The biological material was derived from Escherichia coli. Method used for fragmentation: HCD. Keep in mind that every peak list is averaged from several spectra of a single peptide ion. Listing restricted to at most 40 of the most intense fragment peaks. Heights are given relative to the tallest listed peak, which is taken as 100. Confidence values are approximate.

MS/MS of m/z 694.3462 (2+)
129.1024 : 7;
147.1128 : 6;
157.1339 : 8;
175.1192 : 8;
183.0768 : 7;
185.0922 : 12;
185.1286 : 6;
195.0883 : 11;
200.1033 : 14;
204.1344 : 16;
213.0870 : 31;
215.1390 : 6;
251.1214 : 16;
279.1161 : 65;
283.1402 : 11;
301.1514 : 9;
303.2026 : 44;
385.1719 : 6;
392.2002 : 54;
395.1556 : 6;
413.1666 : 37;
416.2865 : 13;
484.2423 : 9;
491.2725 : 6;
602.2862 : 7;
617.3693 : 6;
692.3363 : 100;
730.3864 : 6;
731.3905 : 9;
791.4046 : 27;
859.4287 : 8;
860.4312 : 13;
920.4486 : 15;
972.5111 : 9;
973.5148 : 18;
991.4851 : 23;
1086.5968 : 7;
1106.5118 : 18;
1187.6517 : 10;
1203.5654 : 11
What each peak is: 175.1192 y1 +R | 692.3363 y5 | 791.4046 y6 +V | 920.4486 y7 +E | 991.4851 y8 +A | 1106.5118 y9 +D | 1203.5654 y10 +P | 602.2862 y10^2 | 185.1286 b2 +IA | 157.1339 a2 | 413.1666 internal PDAE
First choice: IAPDAEVPEQYR (0.99)
Mods: none
Monoisotopic mass: 1386.6779 Da
Source protein: Xaa-Pro aminopeptidase (pepP, P15034)
Residues: 389-400
Organism: Escherichia coli
Stretches of unproven order: I1-A2, P8-Y11